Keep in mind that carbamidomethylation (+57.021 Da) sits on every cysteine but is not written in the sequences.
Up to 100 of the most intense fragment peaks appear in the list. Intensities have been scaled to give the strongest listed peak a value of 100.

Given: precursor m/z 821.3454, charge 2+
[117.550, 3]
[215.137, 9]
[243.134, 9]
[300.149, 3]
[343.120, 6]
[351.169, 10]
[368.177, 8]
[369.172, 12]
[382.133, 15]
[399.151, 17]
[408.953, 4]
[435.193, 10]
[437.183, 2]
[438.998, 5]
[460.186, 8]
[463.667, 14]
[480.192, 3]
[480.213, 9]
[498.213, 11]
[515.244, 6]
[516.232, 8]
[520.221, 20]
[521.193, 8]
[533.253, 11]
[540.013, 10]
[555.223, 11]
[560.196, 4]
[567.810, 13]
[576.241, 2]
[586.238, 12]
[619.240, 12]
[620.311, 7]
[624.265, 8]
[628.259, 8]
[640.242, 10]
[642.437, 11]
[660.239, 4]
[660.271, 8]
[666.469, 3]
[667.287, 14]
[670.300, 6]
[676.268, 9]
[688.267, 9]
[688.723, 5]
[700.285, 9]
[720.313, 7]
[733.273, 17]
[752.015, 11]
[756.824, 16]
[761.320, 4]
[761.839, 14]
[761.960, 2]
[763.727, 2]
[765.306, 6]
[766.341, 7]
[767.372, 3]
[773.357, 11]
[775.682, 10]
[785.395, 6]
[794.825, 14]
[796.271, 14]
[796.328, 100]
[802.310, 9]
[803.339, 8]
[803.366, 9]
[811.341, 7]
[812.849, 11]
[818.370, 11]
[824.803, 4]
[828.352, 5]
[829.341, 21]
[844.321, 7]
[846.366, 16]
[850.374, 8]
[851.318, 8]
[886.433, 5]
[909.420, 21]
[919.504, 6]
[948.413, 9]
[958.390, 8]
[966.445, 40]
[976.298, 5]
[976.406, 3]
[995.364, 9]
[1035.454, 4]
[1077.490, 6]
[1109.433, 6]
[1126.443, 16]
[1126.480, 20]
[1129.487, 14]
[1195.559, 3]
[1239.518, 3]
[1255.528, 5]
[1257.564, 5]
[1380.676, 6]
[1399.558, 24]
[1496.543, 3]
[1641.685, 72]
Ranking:
1) ELGSECGIEFDEEK, 0.99
Modified residues: only the fixed ones
Molecular formula: C68H104N16O29S
Theoretical neutral mass: 1640.6876 Da
Mass error: -6.9 ppm
Matched intensity: 48%
Bond coverage: 9 of 13
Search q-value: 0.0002
From protein: Dolichyl-diphosphooligosaccharide--protein glycosyltransferase 48 kDa subunit (Ddost, O54734)
Residues: 125-138
Observed mass: 1640.676 Da
Residues the ladder does not order: G3-S4, D11-K14
Ion assignments: y6 at 796.328; precursor at 1641.685; y8 at 966.445; y12 at 1399.558; y7 at 909.420; y4 at 520.221; y9 at 1126.480; b7 at 733.273; y13²⁺ at 756.824; b8 at 846.366; y5 at 667.287; b4-H2O at 369.172; y9-NH3²⁺ at 555.223; b5-H2O at 498.213; precursor-NH3²⁺ at 812.849; a8 at 818.370; b6 at 676.268; b2 at 243.134; a2 at 215.137; y12²⁺ at 700.285; y8-H2O at 948.413; y10²⁺ at 628.259; b5 at 516.232; int. ECGI at 460.186; y9-NH3 at 1109.433; y10 at 1255.528; b8-H2O at 828.352

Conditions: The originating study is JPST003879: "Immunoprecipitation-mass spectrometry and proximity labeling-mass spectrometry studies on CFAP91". The sample analysed here came from Mus musculus. Sample details: method: nanoLC-MS/MS, timsTOF Pro. For digestion, trypsin was used.